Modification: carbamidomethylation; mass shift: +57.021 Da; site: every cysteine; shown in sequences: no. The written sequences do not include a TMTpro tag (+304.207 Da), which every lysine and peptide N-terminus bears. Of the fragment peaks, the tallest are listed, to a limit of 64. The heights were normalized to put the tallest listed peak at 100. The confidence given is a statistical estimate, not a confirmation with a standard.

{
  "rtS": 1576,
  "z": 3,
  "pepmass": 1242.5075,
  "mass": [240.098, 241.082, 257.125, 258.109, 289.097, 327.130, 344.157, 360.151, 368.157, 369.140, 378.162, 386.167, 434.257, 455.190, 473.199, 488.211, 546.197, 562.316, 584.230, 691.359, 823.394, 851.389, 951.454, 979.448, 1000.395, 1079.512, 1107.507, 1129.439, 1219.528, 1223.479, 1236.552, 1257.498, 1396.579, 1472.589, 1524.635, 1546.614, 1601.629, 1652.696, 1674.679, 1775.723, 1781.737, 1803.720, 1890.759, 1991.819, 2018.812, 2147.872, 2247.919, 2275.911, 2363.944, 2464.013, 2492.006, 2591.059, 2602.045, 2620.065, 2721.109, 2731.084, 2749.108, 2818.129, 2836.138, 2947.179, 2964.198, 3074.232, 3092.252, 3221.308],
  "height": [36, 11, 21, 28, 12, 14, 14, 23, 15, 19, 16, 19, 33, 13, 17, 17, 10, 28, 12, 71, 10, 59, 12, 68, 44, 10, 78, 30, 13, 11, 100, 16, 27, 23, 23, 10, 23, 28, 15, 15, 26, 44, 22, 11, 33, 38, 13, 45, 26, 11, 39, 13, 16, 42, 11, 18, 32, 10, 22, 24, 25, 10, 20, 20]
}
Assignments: {"1236.552": "b7", "1107.507": "b6", "691.359": "b3", "979.448": "b5", "851.389": "b4", "1000.395": "y9", "240.098": "int QE-H2O", "434.257": "b1", "1129.439": "y10", "258.109": "int QE", "562.316": "b2", "1652.696": "b10", "1396.579": "b8", "1781.737": "b11", "1524.635": "b9", "360.151": "y4-H2O", "1472.589": "y13", "1601.629": "y14", "257.125": "int QQ", "386.167": "int QQE", "488.211": "y5-H2O", "473.199": "int QQES", "1257.498": "y11", "378.162": "y4", "368.157": "int QQE-H2O", "344.157": "int SQQ", "1219.528": "b7-NH3", "951.454": "a5", "289.097": "int CQ", "1079.512": "a6", "546.197": "int QECQ", "823.394": "a4"}
Match: EQECQQECQQESQQESQQESQQEQQGSS plus a sodium ion in place of a proton (+21.982 Da), site not determined (90%)
Protein match: Protein S100-A16 (S100a16, A6J6N9) | Species: Rattus norvegicus | Measured neutral mass: 3724.501 Da

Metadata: organism=Rattus norvegicus. Sample conditions: material: hippocampus; time: aged (70 weeks old at start); tmt mix: ethanol gavage and water gavage rats; fraction: 9. The peptides come from proteins digested with trypsin. The instrument in this experiment was Q Exactive HF.